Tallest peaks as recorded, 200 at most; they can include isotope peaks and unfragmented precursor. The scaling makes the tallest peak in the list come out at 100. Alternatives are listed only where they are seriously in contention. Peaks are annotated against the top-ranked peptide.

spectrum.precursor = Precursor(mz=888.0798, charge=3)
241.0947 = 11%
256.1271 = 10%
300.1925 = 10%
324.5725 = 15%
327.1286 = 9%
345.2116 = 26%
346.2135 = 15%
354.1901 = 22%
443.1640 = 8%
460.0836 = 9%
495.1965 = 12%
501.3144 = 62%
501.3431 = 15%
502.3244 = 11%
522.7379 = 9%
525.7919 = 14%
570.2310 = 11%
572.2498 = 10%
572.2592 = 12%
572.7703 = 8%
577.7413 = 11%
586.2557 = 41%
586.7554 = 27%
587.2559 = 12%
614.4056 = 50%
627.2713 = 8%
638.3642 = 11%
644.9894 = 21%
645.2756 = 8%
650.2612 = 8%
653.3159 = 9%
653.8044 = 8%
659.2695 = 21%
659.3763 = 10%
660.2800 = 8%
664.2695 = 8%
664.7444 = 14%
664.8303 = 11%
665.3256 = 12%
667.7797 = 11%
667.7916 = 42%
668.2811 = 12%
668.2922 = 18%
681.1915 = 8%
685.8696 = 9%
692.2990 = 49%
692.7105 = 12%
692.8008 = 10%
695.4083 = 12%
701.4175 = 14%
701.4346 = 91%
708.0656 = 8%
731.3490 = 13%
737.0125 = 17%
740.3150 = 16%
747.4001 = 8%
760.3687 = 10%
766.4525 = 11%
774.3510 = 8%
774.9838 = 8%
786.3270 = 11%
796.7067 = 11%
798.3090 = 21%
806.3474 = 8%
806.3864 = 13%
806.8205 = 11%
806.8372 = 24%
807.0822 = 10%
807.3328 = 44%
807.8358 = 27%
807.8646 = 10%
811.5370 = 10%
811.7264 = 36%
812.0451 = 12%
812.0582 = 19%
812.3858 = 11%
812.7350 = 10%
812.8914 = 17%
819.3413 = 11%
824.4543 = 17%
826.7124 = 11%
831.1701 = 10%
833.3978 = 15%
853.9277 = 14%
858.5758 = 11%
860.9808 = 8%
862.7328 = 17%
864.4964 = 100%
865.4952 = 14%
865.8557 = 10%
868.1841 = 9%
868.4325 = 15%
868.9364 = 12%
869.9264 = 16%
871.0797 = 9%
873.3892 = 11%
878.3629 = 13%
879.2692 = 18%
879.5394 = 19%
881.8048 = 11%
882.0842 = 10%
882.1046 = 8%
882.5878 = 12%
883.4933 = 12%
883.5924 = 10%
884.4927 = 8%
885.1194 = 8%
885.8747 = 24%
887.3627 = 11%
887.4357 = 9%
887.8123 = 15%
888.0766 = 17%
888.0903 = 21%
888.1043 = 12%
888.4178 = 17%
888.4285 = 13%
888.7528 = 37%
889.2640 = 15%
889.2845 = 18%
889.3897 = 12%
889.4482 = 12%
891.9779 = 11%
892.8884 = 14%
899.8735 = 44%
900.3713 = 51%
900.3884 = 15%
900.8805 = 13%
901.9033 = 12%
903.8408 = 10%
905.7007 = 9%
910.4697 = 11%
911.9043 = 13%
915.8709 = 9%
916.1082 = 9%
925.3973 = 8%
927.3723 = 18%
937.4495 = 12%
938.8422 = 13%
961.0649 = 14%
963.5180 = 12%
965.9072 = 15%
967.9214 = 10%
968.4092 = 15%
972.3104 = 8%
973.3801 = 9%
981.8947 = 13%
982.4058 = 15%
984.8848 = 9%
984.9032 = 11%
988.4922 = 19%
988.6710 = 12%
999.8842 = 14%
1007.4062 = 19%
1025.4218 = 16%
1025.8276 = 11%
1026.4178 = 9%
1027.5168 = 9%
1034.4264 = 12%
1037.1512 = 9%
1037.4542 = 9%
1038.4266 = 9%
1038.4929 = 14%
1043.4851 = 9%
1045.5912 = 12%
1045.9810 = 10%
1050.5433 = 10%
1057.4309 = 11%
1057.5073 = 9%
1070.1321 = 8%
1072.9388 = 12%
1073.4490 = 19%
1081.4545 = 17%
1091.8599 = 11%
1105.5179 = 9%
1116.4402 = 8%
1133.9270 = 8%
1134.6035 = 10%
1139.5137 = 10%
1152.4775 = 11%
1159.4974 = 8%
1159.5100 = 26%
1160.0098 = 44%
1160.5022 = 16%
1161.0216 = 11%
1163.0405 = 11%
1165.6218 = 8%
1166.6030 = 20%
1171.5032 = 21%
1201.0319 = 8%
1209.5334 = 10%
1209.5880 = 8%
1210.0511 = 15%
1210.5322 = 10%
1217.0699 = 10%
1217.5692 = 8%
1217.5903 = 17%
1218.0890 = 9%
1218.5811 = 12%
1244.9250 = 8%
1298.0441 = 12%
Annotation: 345.2116 y4, 501.3144 y5 +R, 614.4056 y6 +L, 701.4346 y7 +S, 864.4964 y8 +Y, 525.7919 y9^2+ +W, 1165.6218 y10 +D, 664.8303 y11^2+ +Y, 868.4325 y14^2+ +PFY, 1217.0699 y20^2+, 811.7264 y20^3+, 327.1286 b3 +NDP, 927.3723 b8, 1171.5032 b10 +PF, 586.2557 b10^2+, 667.7916 b11^2+ +Y, 806.8372 b13^2+ +YD, 899.8735 b14^2+ +W, 1081.4545 b17^2+ +YSL, 1159.5100 b18^2+ +R, 1038.4929 y17-NH3^2+, 1007.4062 b9-NH3, 577.7413 b10-NH3^2+, 659.2695 b11-NH3^2+, 740.3150 b12-H2O^2+, 798.3090 b13-NH3^2+, 1072.9388 b17-NH3^2+, 882.0842 precursor-H2O^3+, 888.0766 precursor^3+, 586.7554 b10^2+ M+1, 587.2559 b10^2+ M+2, 665.3256 y11^2+ M+1, 668.2922 b11^2+ M+1, 807.3328 b13^2+ M+1, 807.8358 b13^2+ M+2, 812.0582 y20^3+ M+1, 812.3858 y20^3+ M+2, 865.4952 y8 M+1, 868.9364 y14^2+ M+1, 888.4178 precursor^3+ M+1, 888.7528 precursor^3+ M+2, 900.3713 b14^2+ M+1, 900.8805 b14^2+ M+2, 1073.4490 b17-NH3^2+ M+1, 1160.0098 b18^2+ M+1, 1160.5022 b18^2+ M+2, 1217.5692 y20^2+ M+1
Rank 1: NDPENKNDPFYYDWYSLRVGGL (prob. 90%)
Formula: C122H168N30O38; Mass error: +1.5 ppm; Intensity explained: 40%; Bond coverage: 12 of 21; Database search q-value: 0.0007; Measured neutral mass: 2661.218 Da; Residues whose order the peaks leave open: N1-D2, E4-D8, P9-F10, V19-L22

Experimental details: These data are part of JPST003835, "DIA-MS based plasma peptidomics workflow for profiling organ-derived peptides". Organism(s): Mus musculus. Conditions of this sample: material: plasma; extract: endogenous peptide extract. Protease treatment was omitted before the peptides were measured. Instrument: timsTOF HT.